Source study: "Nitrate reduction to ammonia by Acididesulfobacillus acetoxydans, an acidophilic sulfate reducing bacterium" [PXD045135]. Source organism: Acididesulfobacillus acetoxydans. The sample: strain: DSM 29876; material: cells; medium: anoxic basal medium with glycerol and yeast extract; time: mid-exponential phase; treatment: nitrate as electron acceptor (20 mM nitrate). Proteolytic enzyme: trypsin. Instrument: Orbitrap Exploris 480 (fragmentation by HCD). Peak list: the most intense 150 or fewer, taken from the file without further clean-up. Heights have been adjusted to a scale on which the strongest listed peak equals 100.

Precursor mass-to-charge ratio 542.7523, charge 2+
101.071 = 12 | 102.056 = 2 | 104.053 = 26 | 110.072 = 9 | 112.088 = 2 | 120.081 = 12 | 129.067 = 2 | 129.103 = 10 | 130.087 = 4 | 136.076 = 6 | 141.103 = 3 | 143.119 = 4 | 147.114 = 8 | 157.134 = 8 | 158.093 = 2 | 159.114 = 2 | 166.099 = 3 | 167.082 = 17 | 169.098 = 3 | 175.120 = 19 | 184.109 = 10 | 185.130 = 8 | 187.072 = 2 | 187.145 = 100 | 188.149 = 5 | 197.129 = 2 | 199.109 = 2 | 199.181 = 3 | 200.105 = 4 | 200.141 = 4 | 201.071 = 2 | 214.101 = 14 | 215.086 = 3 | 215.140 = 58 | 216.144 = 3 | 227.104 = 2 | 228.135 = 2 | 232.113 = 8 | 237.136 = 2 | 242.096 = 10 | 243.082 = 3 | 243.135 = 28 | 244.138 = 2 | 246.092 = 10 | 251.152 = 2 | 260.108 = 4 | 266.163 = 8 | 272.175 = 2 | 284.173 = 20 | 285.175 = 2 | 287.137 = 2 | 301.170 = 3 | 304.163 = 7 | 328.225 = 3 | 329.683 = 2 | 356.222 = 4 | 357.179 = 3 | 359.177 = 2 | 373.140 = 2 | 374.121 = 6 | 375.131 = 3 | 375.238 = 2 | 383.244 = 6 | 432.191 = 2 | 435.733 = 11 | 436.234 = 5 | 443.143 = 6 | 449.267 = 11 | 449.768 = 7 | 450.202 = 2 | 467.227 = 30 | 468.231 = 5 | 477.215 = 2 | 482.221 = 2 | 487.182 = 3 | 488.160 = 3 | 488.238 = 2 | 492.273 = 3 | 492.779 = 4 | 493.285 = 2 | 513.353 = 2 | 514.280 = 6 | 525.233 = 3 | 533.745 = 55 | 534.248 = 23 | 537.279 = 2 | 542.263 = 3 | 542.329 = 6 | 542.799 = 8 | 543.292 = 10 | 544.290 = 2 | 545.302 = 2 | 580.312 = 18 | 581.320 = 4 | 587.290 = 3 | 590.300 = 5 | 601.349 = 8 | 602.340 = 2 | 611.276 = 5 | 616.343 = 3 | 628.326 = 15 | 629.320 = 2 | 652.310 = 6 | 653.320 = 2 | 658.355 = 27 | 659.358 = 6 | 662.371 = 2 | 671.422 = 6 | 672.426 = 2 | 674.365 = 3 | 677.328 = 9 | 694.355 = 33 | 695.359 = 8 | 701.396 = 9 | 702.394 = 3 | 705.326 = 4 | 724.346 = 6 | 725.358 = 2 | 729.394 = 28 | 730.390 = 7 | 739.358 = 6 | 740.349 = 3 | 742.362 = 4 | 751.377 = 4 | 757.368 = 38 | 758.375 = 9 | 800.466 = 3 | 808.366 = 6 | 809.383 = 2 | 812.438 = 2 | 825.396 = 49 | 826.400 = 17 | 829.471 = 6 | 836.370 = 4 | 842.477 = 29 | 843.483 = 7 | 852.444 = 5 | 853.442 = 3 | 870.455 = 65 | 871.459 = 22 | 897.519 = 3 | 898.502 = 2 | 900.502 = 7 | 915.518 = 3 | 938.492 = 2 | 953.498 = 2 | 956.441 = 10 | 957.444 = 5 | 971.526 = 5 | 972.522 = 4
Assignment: QMMNIYER
Match confidence: high, 99%
PTMs: none | Calculated mass: 1083.4841 Da | Precursor mass error: +5.4 ppm | Bonds covered: 7 of 7 | Protein match: UTP--glucose-1-phosphate uridylyltransferase (DEACI_0267, A0A8S0WVJ6) | Protein positions: 144-151 | Protein's organism: Acididesulfobacillus acetoxydans | Neutral mass: 1083.490 Da
Fragment ions: 101.071 is a1; 102.056 is imm(E); 104.053 is imm(M); 112.088 is imm(R-NH3); 136.076 is imm(Y); 158.093 is y1-NH3; 175.120 is y1; 232.113 is a2; 242.096 is b2-H2O; 243.082 is b2-NH3; 260.108 is b2; 287.137 is y2-NH3; 304.163 is y2; 359.177 is internal MNI; 373.140 is b3-H2O; 374.121 is b3-NH3; 450.202 is y3-NH3; 467.227 is y3; 468.231 is y3 isotope; 487.182 is b4-H2O; 533.745 is precursor-H2O^2+; 534.248 is precursor-H2O^2+ isotope; 580.312 is y4; 581.320 is y4 isotope; 677.328 is y5-NH3; 694.355 is y5; 695.359 is y5 isotope; 808.366 is y6-NH3; 825.396 is y6; 826.400 is y6 isotope; 956.441 is y7; 957.444 is y7 isotope
Another precursor seems to contribute: TLLENMVHK (2+, m/z 542.80): 147.114 is y1; 215.140 is b2; 284.173 is y2; 328.225 is b3; 383.244 is y3; 514.280 is y4; 628.326 is y5; 757.368 is y6; 870.455 is y7